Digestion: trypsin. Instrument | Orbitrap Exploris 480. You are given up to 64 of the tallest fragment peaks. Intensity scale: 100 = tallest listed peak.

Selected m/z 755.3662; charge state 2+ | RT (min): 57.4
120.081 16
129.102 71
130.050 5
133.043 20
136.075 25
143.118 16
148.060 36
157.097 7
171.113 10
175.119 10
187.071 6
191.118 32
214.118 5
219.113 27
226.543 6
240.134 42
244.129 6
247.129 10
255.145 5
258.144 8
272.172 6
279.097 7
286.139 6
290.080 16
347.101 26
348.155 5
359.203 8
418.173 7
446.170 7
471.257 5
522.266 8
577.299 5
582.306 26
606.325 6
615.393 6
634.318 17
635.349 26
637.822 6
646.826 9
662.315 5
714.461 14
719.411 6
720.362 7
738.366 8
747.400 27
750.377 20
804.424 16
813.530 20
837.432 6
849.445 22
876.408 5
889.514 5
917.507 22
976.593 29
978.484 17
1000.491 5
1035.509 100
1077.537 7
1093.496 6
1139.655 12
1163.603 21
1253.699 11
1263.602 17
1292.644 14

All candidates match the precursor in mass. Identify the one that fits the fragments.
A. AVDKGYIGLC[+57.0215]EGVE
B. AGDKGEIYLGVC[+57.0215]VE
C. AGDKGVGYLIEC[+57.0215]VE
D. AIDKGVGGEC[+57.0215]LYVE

Result: A, AVDKGYIGLC[+57.0215]EGVE. Totals of matched b and y ions: 12 for A, 3 for B, 3 for C and 3 for D.

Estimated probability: 0.99
Assignments: 148.06 -> y1 | 247.13 -> y2 | 876.41 -> y8 | 171.11 -> b2 | 286.14 -> b3 | 471.26 -> b5 | 634.32 -> b6 | 747.40 -> b7 | 804.42 -> b8 | 917.51 -> b9 | 1077.54 -> b10 | 1263.60 -> b12 | 130.05 -> y1-H2O | 143.12 -> a2 | 258.14 -> a3 | 606.33 -> a6 | 719.41 -> a7 | 889.51 -> a9 | 347.10 -> internal-C[+57.0215]EG | 446.17 -> internal-C[+57.0215]EGV | 133.04 -> Imm-C(cam) | 136.08 -> Imm-Y